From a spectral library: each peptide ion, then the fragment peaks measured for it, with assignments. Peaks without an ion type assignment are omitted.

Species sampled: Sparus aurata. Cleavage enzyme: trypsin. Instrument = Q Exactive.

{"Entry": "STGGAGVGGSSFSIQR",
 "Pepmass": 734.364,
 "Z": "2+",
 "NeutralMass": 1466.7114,
 "ions": [[120.080,20,"imm. F"],[158.091,6,"y1-NH3"],[171.075,7,"b2-H2O"],[175.118,22,"y1"],[186.087,7,"internal-GGA"],[189.086,9,"b2"],[216.097,11,"internal-TGG"],[228.096,6,"b3-H2O"],[228.133,6,"internal-AGV"],[243.108,9,"internal-GGAG"],[303.177,7,"y2"],[413.176,11,"b6-H2O"],[416.260,7,"y3"],[503.292,7,"y4"],[737.390,11,"y6"],[824.424,6,"y7"],[881.442,14,"y8"],[938.464,100,"y9"],[1037.534,16,"y10"],[1094.555,30,"y11"],[1165.591,6,"y12"],[1279.637,7,"y14"]]}
Confidence: 99%